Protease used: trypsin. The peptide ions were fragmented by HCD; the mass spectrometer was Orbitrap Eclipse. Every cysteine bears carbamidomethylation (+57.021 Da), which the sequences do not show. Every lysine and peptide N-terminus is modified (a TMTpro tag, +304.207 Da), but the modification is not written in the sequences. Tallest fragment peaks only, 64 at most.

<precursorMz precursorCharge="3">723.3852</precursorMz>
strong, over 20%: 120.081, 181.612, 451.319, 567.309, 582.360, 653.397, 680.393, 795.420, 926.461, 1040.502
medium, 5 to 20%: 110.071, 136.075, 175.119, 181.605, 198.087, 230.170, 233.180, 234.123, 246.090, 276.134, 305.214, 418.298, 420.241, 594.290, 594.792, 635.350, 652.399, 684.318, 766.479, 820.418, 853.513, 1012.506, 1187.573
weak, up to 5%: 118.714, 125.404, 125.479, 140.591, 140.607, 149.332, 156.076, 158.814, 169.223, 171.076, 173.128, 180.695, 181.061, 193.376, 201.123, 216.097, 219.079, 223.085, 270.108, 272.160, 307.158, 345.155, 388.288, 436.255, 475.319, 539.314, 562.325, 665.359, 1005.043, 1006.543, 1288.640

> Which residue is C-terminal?
Lysine (K)

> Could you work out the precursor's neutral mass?
Take the m/z, subtract 1.00728, multiply what remains by 3, and you get 2167.134 Da.

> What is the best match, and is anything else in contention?
  DFLDMNFQSLAMK [very high, 99%]

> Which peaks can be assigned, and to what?
F immonium (120.081); SL-28 internal (173.128); QS-18 internal (198.087); SL internal (201.123); QS internal (216.097); MN internal (246.090); SLA internal (272.160); FQ internal (276.134); intact tag (305.214); b1 (420.241); y1 (451.319); a2 (539.314); b2 (567.309); y2 (582.360); a3 (652.399); y3 (653.397); b3 (680.393); y4 (766.479); b4 (795.420); y5 (853.513); b5 (926.461); a6 (1012.506); b6 (1040.502); b7 (1187.573)

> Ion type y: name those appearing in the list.
y1, y2, y3, y4 and y5.